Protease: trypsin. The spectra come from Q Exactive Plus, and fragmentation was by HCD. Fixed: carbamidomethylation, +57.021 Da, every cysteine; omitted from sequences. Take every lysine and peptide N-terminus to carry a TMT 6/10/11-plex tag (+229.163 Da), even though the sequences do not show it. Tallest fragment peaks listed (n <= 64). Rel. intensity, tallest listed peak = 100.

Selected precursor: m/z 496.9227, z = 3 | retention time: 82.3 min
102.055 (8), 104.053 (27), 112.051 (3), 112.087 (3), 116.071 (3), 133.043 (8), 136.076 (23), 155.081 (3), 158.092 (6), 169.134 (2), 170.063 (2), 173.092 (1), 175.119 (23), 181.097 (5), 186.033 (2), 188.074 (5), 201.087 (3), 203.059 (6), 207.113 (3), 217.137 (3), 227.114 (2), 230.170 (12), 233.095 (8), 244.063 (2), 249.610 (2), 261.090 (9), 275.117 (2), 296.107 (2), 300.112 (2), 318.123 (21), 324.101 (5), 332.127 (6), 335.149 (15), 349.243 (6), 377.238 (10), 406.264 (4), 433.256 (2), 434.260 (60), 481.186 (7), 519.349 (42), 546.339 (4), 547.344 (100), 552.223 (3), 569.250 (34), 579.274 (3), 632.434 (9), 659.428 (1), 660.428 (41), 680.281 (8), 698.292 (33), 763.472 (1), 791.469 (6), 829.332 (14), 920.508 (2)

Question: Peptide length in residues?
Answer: Residue count: 10.

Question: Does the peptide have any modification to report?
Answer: No, there is none to report.

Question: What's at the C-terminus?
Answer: R, that is, arginine.

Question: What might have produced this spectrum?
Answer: FGLIMEAYCR
Reliability: confident

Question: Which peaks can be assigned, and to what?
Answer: {"102.055": "imm. E", "104.053": "imm. M", "112.087": "imm. R-NH3", "133.043": "imm. C(cam)", "136.076": "imm. Y", "158.092": "y(1)-NH3+", "173.092": "int(EA-CO)", "175.119": "y(1)+", "201.087": "int(EA)", "230.170": "whole tag", "233.095": "int(ME-CO)", "249.610": "y(3)++", "261.090": "int(ME)", "296.107": "int(YC-CO)", "318.123": "y(2)-NH3+", "324.101": "int(YC)", "332.127": "int(MEA)", "335.149": "y(2)+", "349.243": "a(1)+", "377.238": "b(1)+", "406.264": "a(2)+", "434.260": "b(2)+", "481.186": "y(3)-NH3+", "519.349": "a(3)+", "547.344": "b(3)+", "552.223": "y(4)-NH3+", "569.250": "y(4)+", "632.434": "a(4)+", "660.428": "b(4)+", "680.281": "y(5)-H2O+", "698.292": "y(5)+", "763.472": "a(5)+", "791.469": "b(5)+", "829.332": "y(6)+", "920.508": "b(6)+"}

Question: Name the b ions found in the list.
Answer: b1, b2, b3, b4, b5 and b6.

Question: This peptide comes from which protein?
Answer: Phosphatidylinositol 4,5-bisphosphate 3-kinase catalytic subunit delta isoform (Pik3cd, O35904), residues 663 to 672; it is shared, with other genes numbering 1.

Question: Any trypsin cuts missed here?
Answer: No missed sites.

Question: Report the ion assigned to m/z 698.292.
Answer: The peak at m/z 698.292 comes from y(5)+, that is, the last 5 residues (EAYCR), charge 1+.